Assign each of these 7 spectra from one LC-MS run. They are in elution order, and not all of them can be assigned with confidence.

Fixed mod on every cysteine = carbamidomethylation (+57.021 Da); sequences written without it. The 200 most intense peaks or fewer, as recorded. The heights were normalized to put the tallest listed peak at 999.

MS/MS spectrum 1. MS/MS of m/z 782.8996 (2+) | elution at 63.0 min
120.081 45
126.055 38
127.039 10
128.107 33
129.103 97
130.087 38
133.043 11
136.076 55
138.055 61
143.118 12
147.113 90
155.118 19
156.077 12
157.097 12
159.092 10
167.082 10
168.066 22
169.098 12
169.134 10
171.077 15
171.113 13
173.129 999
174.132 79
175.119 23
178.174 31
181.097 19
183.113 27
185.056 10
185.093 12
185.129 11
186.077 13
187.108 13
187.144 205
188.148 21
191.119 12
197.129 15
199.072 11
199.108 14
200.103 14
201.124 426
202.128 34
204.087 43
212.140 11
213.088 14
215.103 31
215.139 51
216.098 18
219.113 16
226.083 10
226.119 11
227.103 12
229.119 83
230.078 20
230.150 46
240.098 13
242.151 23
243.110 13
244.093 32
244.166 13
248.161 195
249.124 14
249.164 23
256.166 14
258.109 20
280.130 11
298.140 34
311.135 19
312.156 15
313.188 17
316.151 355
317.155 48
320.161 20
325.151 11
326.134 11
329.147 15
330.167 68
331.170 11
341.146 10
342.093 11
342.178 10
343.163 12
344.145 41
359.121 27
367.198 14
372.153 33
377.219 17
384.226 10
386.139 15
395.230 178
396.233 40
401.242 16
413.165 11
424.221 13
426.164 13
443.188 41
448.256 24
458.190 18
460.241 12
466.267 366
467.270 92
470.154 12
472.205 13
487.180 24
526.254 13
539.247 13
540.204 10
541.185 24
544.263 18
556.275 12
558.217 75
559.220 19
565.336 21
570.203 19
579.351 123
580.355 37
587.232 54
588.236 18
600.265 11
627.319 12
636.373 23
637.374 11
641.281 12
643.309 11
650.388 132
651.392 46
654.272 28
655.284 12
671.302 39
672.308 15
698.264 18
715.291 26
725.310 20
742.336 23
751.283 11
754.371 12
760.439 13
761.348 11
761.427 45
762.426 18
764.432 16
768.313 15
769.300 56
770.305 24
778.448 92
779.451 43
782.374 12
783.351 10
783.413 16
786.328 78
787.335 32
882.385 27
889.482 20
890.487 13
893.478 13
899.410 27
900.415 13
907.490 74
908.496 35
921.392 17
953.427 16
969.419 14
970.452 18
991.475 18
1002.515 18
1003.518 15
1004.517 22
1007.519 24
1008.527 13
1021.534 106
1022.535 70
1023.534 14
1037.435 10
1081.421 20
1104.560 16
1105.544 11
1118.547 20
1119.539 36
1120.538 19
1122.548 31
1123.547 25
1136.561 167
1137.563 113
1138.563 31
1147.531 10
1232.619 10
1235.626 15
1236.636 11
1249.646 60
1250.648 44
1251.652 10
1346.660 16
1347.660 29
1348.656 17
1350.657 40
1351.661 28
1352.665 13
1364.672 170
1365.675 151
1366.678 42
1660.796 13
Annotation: none made
Possible peptides: no reliable match

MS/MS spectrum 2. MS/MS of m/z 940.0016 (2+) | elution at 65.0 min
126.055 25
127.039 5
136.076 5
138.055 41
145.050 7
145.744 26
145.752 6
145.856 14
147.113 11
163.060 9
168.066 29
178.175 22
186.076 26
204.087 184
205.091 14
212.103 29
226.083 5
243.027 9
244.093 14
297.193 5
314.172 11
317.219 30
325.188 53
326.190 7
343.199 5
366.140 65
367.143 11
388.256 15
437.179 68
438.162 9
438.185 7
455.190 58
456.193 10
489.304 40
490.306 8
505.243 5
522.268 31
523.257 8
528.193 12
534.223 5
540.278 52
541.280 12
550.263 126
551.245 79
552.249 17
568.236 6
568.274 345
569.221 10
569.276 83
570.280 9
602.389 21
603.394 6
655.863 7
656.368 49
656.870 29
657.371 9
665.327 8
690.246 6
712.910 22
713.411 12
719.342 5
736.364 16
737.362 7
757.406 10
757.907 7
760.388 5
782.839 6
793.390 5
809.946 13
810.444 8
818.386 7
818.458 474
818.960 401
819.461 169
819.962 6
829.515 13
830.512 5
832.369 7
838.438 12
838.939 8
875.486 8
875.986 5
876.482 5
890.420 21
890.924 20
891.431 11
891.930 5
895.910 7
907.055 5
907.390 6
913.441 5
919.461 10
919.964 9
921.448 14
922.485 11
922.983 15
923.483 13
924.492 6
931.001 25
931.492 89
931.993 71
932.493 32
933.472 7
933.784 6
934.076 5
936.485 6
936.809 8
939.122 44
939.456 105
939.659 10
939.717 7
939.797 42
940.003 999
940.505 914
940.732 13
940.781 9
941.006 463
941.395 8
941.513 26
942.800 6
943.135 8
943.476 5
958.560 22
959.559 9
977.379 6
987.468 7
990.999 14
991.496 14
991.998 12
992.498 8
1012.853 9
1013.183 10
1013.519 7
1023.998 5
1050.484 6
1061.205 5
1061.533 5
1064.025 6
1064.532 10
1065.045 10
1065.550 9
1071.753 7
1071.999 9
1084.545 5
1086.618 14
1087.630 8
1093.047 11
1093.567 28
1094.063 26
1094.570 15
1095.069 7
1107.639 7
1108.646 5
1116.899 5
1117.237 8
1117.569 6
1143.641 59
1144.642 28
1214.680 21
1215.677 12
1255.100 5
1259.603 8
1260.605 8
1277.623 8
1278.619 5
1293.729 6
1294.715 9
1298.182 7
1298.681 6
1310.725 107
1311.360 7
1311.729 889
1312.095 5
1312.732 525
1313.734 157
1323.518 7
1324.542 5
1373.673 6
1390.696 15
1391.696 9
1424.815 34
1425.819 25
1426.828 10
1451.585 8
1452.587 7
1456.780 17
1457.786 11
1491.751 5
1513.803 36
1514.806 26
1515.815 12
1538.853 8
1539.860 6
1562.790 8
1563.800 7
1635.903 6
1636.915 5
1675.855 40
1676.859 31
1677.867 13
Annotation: none made
Possible peptides: no reliable match

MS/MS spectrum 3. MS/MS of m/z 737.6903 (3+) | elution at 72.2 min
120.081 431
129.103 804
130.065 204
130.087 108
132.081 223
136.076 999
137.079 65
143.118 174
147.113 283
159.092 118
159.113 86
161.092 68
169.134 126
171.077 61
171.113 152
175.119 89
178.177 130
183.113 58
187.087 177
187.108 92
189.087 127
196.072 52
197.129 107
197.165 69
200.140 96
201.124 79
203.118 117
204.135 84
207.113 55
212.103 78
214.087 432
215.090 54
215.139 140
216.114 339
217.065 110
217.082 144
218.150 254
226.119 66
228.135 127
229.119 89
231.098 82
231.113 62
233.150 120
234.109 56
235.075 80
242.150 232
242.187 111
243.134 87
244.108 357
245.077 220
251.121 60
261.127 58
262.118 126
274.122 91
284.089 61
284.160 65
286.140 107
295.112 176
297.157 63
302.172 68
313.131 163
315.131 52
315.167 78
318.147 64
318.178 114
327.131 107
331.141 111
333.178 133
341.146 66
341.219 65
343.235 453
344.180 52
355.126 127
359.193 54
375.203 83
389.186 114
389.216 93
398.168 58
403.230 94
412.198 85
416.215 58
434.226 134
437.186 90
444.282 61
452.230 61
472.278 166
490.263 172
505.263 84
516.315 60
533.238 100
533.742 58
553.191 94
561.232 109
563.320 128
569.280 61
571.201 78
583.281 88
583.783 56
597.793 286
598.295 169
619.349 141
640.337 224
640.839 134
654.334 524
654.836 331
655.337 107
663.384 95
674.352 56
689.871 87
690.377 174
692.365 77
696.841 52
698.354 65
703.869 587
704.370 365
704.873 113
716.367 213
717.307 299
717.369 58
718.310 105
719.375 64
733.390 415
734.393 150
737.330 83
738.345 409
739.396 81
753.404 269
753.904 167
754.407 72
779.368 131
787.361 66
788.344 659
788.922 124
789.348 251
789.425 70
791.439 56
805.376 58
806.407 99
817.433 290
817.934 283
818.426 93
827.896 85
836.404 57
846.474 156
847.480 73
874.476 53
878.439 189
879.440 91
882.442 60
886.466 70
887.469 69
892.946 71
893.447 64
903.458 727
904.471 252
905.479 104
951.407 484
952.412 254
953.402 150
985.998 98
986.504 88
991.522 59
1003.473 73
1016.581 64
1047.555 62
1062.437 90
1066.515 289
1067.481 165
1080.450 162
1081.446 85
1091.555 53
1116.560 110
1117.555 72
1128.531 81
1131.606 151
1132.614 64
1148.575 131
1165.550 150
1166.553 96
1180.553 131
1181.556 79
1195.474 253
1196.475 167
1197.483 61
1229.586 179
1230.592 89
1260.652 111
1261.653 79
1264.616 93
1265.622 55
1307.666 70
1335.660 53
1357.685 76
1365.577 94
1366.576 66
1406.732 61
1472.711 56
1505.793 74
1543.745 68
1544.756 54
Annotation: immonium Y at 136.076, y1-H2O at 129.103, y8 at 788.344, y9 at 951.407, immonium F at 120.081, b6 at 733.390, y7 at 717.307, y1 at 147.113, y2 at 218.150, y9 isotope at 952.412, y11 at 1195.474, y8 isotope at 789.348, b6-NH3 at 716.367, y11 isotope at 1196.475, b4 at 472.278, y10 at 1080.450, b7 at 846.474, b10 at 1131.606, b6 isotope at 734.393, b5 at 619.349, y4 at 434.226, y3 at 333.178, int(AN[-17.0265]DA) at 355.126, b11 at 1260.652, y1-NH3 at 130.087, int(GLD) at 286.140, y7 isotope at 718.310, y2-H2O at 200.140, y13 at 1365.577, y10-H2O at 1062.437, y10 isotope at 1081.446, y5 at 505.263, int(IFN) at 375.203, b11 isotope at 1261.653, y2-NH3 at 201.124, y3-H2O at 315.167, b7 isotope at 847.480, b8-NH3 at 886.466, b8-NH3 isotope at 887.469, y13 isotope at 1366.576, immonium Y isotope at 137.079, b10 isotope at 1132.614, b9 at 1016.581, int(AN[-17.0265]D) at 284.089, a4 at 444.282, y11 2nd isotope at 1197.483, y4-H2O at 416.215, b6-NH3 isotope at 717.369, b3 at 359.193, int(TEI) at 344.180
Possible peptides:
1. KTEIFNIGLDEYAN[-17.0265]DATDAK 0.70

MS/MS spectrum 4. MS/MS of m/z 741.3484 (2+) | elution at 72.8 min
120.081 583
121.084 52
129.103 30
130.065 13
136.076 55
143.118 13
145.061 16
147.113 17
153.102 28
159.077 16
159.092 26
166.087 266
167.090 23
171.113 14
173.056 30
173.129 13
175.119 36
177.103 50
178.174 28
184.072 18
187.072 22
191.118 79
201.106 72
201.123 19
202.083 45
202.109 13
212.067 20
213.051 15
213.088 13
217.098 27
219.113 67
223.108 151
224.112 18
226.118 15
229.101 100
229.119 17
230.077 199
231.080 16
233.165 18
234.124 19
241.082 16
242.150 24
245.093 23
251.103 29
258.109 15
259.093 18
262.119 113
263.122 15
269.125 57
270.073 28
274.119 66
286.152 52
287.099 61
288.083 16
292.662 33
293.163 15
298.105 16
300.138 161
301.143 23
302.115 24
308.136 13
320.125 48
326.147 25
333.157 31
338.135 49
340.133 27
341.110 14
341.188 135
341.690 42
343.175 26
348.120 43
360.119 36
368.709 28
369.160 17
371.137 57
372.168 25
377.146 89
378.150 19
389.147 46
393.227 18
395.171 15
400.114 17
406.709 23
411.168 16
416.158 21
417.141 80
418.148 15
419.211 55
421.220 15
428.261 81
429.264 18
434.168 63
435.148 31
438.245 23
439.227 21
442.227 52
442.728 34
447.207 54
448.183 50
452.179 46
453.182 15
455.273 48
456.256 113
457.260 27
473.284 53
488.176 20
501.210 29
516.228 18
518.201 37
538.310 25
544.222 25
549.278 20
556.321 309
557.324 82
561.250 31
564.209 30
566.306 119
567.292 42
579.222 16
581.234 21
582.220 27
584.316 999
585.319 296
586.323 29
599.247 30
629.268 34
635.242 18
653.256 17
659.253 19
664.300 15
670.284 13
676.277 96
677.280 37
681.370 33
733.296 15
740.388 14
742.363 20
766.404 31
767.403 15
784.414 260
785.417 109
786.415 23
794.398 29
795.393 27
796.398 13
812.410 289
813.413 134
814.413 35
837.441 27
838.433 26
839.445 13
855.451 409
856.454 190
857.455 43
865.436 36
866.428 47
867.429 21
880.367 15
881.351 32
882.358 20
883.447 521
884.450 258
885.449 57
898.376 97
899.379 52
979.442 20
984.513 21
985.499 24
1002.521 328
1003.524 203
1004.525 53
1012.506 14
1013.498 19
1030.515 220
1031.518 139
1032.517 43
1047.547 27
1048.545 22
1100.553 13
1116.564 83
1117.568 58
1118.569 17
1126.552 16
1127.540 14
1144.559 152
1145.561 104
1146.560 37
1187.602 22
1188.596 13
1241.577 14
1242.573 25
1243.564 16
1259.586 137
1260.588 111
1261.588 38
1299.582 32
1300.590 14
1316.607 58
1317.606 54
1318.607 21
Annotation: b5 at 584.316, immonium F at 120.081, b8 at 883.447, a8 at 855.451, a9 at 1002.521, a5 at 556.321, b5 isotope at 585.319, b7 at 812.410, y1 at 166.087, a7 at 784.414, b8 isotope at 884.450, b9 at 1030.515, a9 isotope at 1003.524, int(ND) at 230.077, a8 isotope at 856.454, int(PMA) at 300.138, b10 at 1144.559, y2 at 223.108, b9 isotope at 1031.518, b11 at 1259.586, b6^2 at 341.188, b7 isotope at 813.413, b5-H2O at 566.306, b4 at 456.256, int(FN) at 262.119, b11 isotope at 1260.588, a7 isotope at 785.417, b10 isotope at 1145.561, int(PM) at 229.101, y8 at 898.376, int(PMAFND) at 676.277, int(FND) at 377.146, a10 at 1116.564, a5 isotope at 557.324, a4 at 428.261, int(AF-CO) at 191.118, int(PM-CO) at 201.106, int(AF) at 219.113, y4-H2O at 434.168, int(NDG) at 287.099, b12 at 1316.607, a10 isotope at 1117.568, b2-NH3 at 269.125, b8 2nd isotope at 885.449, int(PMAF) at 447.207, b12 isotope at 1317.606, a9 2nd isotope at 1004.525, immonium F isotope at 121.084, b2 at 286.152, y8 isotope at 899.379, b8^2 at 442.227, int(AFND) at 448.183, y3 at 338.135, y3-H2O at 320.125, int(RGLQ) at 455.273, b8-NH3 at 866.428, y4 at 452.179, int(ND-CO) at 202.083, b9 2nd isotope at 1032.517, a8 2nd isotope at 857.455, b5-NH3 at 567.292, b6^2 isotope at 341.690, b11 2nd isotope at 1261.588, int(PMAFND) isotope at 677.280, b10 2nd isotope at 1146.560, b8-H2O at 865.436, b7 2nd isotope at 814.413, b8^2 isotope at 442.728, b6 at 681.370, y8-NH3 at 881.351, b12-NH3 at 1299.582, y4-NH3 at 435.148, int(AFN) at 333.157, int(PMAFN) at 561.250, int(DG) at 173.056, y5 at 599.247, b7-H2O at 794.398, b5 2nd isotope at 586.323, y5-NH3 at 582.220, b4 isotope at 457.260, b3 at 343.175, b3-NH3 at 326.147, int(LQ) at 242.150, a7 2nd isotope at 786.415, b7^2 at 406.709, int(PMA) isotope at 301.143, b4-H2O at 438.245, y1 isotope at 167.090, b8-NH3 isotope at 867.429, b4-NH3 at 439.227, b12 2nd isotope at 1318.607, y5-H2O at 581.234, y8-NH3 isotope at 882.358, int(FN-CO) at 234.124, b9-NH3 at 1013.498, int(FND) isotope at 378.150, a4 isotope at 429.264, y2 isotope at 224.112, y6-NH3 at 653.256, a10 2nd isotope at 1118.569, int(DG-CO) at 145.061, int(ND) isotope at 231.080, b10-H2O at 1126.552, int(FN) isotope at 263.122, y4 isotope at 453.182, y8-H2O at 880.367, int(QP) at 226.118, int(GL) at 171.113, b9-H2O at 1012.506, b12-NH3 isotope at 1300.590, b11-H2O at 1241.577, b10-NH3 at 1127.540, int(PM-CO) isotope at 202.109, int(GL-CO) at 143.118, y6 at 670.284
Possible peptides:
1. ERGLQPMAFNDGF 0.99
Intensity explained: 83%
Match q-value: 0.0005

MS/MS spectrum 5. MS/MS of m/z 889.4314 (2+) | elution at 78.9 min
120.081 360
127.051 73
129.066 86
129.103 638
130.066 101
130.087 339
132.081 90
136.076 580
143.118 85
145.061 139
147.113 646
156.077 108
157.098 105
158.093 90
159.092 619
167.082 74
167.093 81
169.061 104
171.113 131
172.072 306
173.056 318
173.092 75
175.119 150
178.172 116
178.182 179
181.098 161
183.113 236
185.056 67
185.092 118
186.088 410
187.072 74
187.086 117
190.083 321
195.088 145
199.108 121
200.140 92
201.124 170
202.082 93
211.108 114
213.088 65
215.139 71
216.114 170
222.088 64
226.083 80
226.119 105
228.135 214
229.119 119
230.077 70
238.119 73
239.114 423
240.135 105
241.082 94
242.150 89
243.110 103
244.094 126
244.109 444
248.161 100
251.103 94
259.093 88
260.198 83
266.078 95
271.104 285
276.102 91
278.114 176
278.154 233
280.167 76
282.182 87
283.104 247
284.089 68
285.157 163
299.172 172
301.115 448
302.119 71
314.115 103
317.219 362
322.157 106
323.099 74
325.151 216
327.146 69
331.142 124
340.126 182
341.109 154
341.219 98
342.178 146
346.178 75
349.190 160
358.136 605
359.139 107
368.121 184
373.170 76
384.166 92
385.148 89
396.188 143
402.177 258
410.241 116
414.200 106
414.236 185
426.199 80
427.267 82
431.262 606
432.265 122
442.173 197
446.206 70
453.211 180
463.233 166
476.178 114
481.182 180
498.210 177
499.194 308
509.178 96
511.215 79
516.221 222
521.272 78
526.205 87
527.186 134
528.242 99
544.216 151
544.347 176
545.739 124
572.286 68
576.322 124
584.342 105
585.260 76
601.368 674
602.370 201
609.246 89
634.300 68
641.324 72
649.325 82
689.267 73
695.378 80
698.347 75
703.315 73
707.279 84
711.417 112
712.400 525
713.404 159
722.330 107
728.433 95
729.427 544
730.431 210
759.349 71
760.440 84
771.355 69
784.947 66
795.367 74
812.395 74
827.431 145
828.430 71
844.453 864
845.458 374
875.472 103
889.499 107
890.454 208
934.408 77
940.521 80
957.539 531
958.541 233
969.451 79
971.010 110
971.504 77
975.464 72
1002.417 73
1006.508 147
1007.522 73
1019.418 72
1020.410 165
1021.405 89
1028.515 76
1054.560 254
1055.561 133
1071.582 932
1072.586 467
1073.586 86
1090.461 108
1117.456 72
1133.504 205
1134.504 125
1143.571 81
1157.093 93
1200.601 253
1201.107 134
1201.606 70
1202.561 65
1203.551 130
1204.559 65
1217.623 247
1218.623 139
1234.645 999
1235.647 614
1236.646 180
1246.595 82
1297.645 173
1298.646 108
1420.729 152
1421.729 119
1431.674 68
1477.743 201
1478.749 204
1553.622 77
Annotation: y11 at 1234.645, y10 at 1071.582, y8 at 844.453, y6 at 601.368, y1 at 147.113, y1-H2O at 129.103, immonium W at 159.092, y11 isotope at 1235.647, y4 at 431.262, b4 at 358.136, immonium Y at 136.076, y7 at 729.427, y9 at 957.539, y7-NH3 at 712.400, y10 isotope at 1072.586, b3 at 301.115, int(GW) at 244.109, int(GQ) at 186.088, y8 isotope at 845.458, y3 at 317.219, y1-NH3 at 130.087, b2 at 173.056, int(NG) at 172.072, y10-NH3 at 1054.560, b3-H2O at 283.104, y11-NH3 at 1217.623, y9 isotope at 958.541, a5 at 516.221, int(NL) at 228.135, y7 isotope at 730.431, y13 isotope at 1478.749, y6 isotope at 602.370, y13 at 1477.743, y4-NH3 at 414.236, b4-H2O at 340.126, y11 2nd isotope at 1236.646, y5 at 544.347, int(YN) at 278.114, int(QGL) at 299.172, int(GW-CO) at 216.114, int(LD-CO) at 201.124, int(GLN) at 285.157, y7-NH3 isotope at 713.404, b4-NH3 at 341.109, y12 at 1420.729, b5 at 544.216, int(GLNG) at 342.178, y8-NH3 at 827.431, y11-NH3 isotope at 1218.623, a2 at 145.061, b5-NH3 at 527.186, y10-NH3 isotope at 1055.561, int(GL) at 171.113, int(DQ) at 244.094, y4 isotope at 432.265, y12 isotope at 1421.729, int(LD) at 229.119, b4 isotope at 359.139, int(LDQG) at 414.200, y6-NH3 at 584.342, int(GQG) at 243.110, int(NL-CO) at 200.140, int(GQ-CO) at 158.093, b5-H2O at 526.205, y10 2nd isotope at 1073.586, int(GL-CO) at 143.118, b6 at 707.279, y2 at 260.198, b8 at 934.408, b6-H2O at 689.267, y8-NH3 isotope at 828.430, b3 isotope at 302.119, b3-NH3 at 284.089
Possible peptides:
1. DGQGWYNLDQGLNGIK 0.99
Intensity explained: 58%
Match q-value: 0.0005

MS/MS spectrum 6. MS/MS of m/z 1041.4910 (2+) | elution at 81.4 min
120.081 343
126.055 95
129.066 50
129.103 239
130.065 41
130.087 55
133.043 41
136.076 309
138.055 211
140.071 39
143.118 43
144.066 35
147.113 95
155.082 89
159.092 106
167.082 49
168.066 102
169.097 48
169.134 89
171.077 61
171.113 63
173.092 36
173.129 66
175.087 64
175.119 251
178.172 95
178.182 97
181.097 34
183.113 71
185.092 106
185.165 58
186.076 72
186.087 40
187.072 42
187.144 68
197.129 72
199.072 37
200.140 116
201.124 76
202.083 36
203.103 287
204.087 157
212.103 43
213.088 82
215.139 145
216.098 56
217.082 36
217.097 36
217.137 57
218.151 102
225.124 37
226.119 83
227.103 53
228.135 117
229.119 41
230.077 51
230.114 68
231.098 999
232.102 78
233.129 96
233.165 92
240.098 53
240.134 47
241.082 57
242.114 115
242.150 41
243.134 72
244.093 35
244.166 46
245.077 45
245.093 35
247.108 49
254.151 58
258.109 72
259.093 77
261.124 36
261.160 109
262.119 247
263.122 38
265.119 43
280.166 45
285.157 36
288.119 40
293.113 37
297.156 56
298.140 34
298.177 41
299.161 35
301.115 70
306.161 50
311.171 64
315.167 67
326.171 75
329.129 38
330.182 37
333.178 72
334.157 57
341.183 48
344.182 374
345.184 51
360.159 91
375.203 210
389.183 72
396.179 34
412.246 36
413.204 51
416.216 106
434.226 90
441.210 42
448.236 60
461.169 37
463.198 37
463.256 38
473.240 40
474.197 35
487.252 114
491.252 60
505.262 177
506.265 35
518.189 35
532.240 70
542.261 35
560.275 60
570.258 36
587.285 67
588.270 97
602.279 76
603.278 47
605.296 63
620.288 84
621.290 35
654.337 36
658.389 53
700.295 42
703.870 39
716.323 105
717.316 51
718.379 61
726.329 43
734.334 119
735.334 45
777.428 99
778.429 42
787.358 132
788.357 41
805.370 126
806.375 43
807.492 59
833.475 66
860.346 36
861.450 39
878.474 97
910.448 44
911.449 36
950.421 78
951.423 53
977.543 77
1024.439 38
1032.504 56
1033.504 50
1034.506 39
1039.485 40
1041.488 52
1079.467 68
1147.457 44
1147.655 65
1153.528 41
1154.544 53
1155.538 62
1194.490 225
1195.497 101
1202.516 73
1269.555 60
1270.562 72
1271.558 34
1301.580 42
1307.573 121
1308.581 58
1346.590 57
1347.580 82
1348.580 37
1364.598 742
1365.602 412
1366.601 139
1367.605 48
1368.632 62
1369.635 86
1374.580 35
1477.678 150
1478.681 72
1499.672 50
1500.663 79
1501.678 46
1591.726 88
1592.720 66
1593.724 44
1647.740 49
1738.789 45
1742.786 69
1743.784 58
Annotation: none made
Possible peptides: unassigned

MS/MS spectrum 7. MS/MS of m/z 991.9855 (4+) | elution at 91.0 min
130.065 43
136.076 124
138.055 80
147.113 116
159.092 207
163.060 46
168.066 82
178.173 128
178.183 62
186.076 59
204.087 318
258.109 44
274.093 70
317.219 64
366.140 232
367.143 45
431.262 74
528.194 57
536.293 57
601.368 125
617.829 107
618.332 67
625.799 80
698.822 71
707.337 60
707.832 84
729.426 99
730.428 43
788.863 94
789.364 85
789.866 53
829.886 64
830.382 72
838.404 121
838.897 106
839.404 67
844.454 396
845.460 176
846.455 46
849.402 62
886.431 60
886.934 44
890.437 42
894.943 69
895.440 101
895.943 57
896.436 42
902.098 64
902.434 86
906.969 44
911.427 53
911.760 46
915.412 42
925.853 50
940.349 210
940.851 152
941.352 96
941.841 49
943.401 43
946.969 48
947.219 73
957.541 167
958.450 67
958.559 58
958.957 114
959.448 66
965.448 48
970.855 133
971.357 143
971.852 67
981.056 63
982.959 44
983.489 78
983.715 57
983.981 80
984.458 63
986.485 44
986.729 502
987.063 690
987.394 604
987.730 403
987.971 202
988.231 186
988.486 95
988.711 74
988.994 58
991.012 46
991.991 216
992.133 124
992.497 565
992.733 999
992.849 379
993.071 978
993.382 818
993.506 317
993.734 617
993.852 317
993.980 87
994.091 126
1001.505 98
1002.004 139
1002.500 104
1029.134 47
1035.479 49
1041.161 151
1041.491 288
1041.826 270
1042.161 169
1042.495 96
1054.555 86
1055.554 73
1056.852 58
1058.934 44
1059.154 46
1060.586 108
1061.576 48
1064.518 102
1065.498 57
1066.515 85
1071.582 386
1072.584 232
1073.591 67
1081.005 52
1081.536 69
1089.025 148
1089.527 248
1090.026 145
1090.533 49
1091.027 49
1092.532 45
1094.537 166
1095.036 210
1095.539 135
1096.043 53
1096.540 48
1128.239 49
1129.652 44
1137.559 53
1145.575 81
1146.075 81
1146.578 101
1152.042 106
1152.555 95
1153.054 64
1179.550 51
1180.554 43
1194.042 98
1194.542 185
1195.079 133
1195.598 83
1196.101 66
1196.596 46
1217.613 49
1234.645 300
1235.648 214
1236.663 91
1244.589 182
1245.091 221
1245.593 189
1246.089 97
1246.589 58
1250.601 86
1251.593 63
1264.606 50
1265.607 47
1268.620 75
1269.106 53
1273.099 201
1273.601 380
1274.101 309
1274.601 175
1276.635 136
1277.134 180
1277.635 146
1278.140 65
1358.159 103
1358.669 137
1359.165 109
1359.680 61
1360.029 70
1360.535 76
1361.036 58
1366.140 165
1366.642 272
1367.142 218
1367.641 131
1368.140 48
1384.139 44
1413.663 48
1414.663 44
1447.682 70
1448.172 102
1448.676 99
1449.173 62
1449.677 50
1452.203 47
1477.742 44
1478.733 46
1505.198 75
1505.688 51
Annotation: y8 at 844.454, y10 at 1071.582, b34^3 at 1273.601, y11 at 1234.645, b27^3 isotope at 1041.491, b24^2 isotope at 1366.642, b27^3 2nd isotope at 1041.826, y20^2 isotope at 1089.527, y10 isotope at 1072.584, b22^2 isotope at 1245.091, b24^2 2nd isotope at 1367.142, y11 isotope at 1235.648, b19^2 isotope at 1095.036, immonium W at 159.092, b23^2 at 1273.099, b22^2 2nd isotope at 1245.593, b22^2 at 1244.589, y23^2 isotope at 1277.134, y8 isotope at 845.460, b27^3 3rd isotope at 1042.161, y9 at 957.541, b19^2 at 1094.537, b24^2 at 1366.140, b27^3 at 1041.161, y20^2 at 1089.025, y23^2 2nd isotope at 1277.635, y20^2 2nd isotope at 1090.026, b17^2 isotope at 1002.004, y24^2 isotope at 1358.669, y23^2 at 1276.635, b19^2 2nd isotope at 1095.539, b24^2 3rd isotope at 1367.641, y6 at 601.368, immonium Y at 136.076, b14^2 at 838.404, y1 at 147.113, y24^2 2nd isotope at 1359.165, y11^2 at 617.829, b20^2 at 1152.042, b17^2 2nd isotope at 1002.500, y24^2 at 1358.159, b25^2 isotope at 1448.172, b10 at 1064.518, b15^2 isotope at 895.440, y21^2 2nd isotope at 1146.578, b25^2 2nd isotope at 1448.676, y7 at 729.426, b17^2 at 1001.505, b22^2 3rd isotope at 1246.089, b13^2 at 788.863, y10-NH3 at 1054.555, b11 at 1250.601, b13^2 isotope at 789.364, b12^2 isotope at 707.832, y21^2 isotope at 1146.075, y21^2 at 1145.575, b11^2 at 625.799, y4 at 431.262, y10-NH3 isotope at 1055.554, b14-NH3^2 isotope at 830.382, b12-NH3^2 at 698.822, b25^2 at 1447.682, b15^2 at 894.943, y10 2nd isotope at 1073.591, y11^2 isotope at 618.332, y23^2 3rd isotope at 1278.140, b14-NH3^2 at 829.886, y3 at 317.219, b25^2 3rd isotope at 1449.173, b15-NH3^2 at 886.431, b12^2 at 707.337, y10^2 at 536.293, b15^2 2nd isotope at 895.943, b13^2 2nd isotope at 789.866, b19^2 3rd isotope at 1096.043, y20^2 3rd isotope at 1090.533, y11-NH3 at 1217.613, b12 at 1413.663, b25^3 at 965.448, y13 at 1477.742, b12 isotope at 1414.663, b15-NH3^2 isotope at 886.934, y7 isotope at 730.428, b15^2 3rd isotope at 896.436
Possible peptides:
1. GHQILNTNDAWYYVLGRN[+0.9840]ADGQGWYNLDQGLNGIK 0.95
Intensity explained: 41%
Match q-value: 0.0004

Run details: Protease for the digest: trypsin. Recorded with HCD fragmentation (instrument: Orbitrap Fusion Lumos).